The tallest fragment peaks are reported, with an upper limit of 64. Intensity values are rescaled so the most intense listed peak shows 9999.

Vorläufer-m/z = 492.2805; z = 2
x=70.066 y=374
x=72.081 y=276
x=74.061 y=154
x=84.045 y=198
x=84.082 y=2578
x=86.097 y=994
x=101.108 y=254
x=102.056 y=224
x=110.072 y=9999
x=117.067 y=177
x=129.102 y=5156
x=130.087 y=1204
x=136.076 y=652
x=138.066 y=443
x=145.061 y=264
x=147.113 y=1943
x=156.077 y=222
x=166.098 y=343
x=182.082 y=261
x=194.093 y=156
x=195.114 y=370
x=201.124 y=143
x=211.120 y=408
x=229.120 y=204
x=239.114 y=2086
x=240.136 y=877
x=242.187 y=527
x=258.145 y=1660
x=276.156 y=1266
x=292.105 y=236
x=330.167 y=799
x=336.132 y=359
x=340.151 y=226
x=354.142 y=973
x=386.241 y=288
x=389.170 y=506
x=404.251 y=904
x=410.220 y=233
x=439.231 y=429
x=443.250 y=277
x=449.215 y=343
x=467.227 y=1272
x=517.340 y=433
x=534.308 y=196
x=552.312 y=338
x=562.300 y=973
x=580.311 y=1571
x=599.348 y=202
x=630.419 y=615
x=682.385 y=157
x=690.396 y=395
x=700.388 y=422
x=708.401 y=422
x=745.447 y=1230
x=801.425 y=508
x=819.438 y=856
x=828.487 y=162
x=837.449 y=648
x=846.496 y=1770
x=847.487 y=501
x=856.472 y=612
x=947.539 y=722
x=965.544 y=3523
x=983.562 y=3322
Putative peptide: HTDILKEK
Estimated probability: 99%
Precursor mass error: +1.7 ppm; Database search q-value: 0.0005; Protein match: tRNA-uridine aminocarboxypropyltransferase 1 (DTWD1, Q8N5C7); Location: 262-269; Species: Homo sapiens; Order not shown by the fragments: none
Peak identities:
imm. H: 110.072
y(1)-H2O: 129.102
imm. K-NH3: 84.082
b(2): 239.114
y(1): 147.113
y(7): 846.496
y(2)-H2O: 258.145
b(5): 580.311
b(4): 467.227
y(2): 276.156
y(6): 745.447
y(1)-NH3: 130.087
imm. L/I: 86.097
b(5)-H2O: 562.300
b(3): 354.142
y(3): 404.251
b(7)-H2O: 819.438
int TDI: 330.167
b(7): 837.449
y(5): 630.419
int LK: 242.187
y(4): 517.340
a(4): 439.231
b(6): 708.401
a(2): 211.120
b(6)-H2O: 690.396
b(3)-H2O: 336.132
b(4)-H2O: 449.215
a(5): 552.312
y(3)-H2O: 386.241
int TDIL: 443.250
imm. K: 101.108
b(7)-H2O++: 410.220
imm. E: 102.056
int DI: 229.120
imm. E-H2O: 84.045
y(7)-H2O: 828.487
imm. T: 74.061
int DI-CO: 201.124

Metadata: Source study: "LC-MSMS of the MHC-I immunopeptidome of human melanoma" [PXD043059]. This one is from Homo sapiens. The sample: extract: MHC class I immunoprecipitated peptides. The workflow contained no protease digestion step. The spectra were recorded on orbitrap.